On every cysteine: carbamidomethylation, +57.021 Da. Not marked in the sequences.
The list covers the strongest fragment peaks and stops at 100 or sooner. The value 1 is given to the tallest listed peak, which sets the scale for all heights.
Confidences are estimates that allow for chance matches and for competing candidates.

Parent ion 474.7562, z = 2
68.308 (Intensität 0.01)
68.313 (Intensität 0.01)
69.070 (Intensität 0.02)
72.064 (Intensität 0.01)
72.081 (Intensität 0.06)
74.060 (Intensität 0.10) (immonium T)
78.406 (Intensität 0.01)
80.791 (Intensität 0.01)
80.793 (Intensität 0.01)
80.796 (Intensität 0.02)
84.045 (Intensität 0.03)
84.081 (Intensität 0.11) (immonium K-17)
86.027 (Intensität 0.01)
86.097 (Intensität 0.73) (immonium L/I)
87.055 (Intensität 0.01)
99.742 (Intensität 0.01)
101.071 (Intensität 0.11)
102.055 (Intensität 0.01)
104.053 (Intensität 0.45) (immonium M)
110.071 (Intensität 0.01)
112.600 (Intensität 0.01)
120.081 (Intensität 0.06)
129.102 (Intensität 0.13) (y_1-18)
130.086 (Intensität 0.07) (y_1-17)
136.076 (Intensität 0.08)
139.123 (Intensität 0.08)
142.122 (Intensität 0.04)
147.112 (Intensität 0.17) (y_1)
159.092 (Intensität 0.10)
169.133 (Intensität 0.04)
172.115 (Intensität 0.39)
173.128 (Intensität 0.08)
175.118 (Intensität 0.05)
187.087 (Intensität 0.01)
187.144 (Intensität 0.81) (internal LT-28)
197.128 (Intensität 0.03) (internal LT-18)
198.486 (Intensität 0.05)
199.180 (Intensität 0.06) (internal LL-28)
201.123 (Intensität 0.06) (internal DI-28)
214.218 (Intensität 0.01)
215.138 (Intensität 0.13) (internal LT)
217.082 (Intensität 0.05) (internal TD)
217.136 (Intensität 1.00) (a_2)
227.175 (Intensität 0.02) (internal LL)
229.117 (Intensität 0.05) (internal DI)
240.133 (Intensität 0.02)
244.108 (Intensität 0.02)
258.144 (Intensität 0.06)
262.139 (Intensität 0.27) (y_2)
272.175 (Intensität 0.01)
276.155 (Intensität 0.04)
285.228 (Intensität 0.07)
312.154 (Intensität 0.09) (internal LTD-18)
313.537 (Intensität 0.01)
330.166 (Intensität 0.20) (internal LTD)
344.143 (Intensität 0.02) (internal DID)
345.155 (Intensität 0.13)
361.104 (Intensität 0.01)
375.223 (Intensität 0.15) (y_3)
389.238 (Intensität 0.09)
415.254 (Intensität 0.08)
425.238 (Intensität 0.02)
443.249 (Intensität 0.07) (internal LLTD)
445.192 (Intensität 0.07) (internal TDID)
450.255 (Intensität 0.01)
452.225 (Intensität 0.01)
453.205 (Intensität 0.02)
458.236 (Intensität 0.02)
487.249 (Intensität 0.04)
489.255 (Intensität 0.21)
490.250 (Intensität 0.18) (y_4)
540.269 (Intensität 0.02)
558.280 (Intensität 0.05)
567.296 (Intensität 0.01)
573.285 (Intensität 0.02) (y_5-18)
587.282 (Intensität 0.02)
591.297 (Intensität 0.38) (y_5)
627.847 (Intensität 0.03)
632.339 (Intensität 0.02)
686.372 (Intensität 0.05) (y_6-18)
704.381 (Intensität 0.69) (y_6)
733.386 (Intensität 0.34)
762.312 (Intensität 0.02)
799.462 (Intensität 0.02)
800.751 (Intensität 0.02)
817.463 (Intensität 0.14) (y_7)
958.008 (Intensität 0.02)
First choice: MLLTDIDK
ID confidence: 99%
Formula: C41H73N9O14S; Calculated mass: 947.4998 Da; Explained intensity: 69%; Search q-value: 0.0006; Organism: Schistosoma mansoni; Order not shown by the fragments: none

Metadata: Biological source: Schistosoma mansoni. The proteins were cleaved with trypsin. The instrument was Q Exactive HF.